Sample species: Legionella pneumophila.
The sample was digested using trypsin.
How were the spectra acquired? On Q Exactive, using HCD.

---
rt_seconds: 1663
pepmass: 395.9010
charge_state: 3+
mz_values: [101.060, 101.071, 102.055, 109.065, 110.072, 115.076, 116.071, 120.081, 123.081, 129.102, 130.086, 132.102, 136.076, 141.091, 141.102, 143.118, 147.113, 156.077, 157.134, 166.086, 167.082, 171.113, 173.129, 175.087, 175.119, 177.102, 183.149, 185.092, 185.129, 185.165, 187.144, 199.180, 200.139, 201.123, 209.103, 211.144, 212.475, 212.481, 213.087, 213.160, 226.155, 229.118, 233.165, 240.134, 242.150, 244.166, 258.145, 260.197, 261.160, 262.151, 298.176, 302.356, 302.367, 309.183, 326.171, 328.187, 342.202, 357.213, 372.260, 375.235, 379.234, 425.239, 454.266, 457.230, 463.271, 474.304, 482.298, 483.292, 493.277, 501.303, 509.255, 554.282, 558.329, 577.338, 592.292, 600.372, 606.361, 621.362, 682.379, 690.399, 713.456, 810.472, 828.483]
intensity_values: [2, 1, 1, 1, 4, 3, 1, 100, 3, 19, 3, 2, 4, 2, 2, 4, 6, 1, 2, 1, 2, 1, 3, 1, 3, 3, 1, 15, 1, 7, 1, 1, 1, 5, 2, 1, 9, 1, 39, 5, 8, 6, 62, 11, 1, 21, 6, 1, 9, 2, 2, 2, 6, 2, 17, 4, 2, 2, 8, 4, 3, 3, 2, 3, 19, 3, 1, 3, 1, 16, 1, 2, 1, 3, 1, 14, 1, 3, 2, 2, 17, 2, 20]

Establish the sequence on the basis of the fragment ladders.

A neutral mass of 1184.681 Da follows from the precursor at m/z 395.9010 with charge 3+.

Here is the y series, read from the C-terminus and starting from water plus a proton (19.018):
y1 147.113: +128.095 = K
y2 244.166: +97.053 = P
y3 372.260: +128.094 = K
y4 501.303: +129.043 = E
y5 600.372: +99.069 = V
y6 713.456: +113.084 = L/I
y7 828.483: +115.027 = D
Last y ion to MH+: 357.21 = an unassigned stretch

Sequence with mass gaps: [357.21 Da]DLVEKPK. Leu and Ile weigh the same, so both are written L.

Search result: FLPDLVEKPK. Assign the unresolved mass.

357.21: FLP, 357.205 by calculation
Calculated mass 1184.681 Da; observed 1184.681 Da.

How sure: 0.99
Peak identities: {"Imm-E": 102.055, "Imm-F": 120.081, "y1-H2O": 129.102, "y1-NH3": 130.086, "y1": 147.113, "int. LP-CO": 183.149, "int. PD-CO": 185.092, "int. LV-CO": 185.165, "int. DL-CO": 201.123, "int. LP": 211.144, "int. PD": 213.087, "int. LV": 213.160, "y2-H2O": 226.155, "int. DL": 229.118, "a2": 233.165, "int. EK-H2O": 240.134, "y4-H2O++": 242.150, "y2": 244.166, "int. EK": 258.145, "b2": 261.160, "y8+++": 309.183, "int. LPD": 326.171, "int. DLV": 328.187, "int. LVE": 342.202, "int. VEK": 357.213, "y3": 372.260, "int. PDLV": 425.239, "y8-H2O++": 454.266, "int. DLVE": 457.230, "y8++": 463.271, "y4-H2O": 483.292, "y4": 501.303, "int. PDLVE": 554.282, "y5": 600.372, "int. PDLVEK": 682.379, "y6": 713.456, "y7-H2O": 810.472, "y7": 828.483}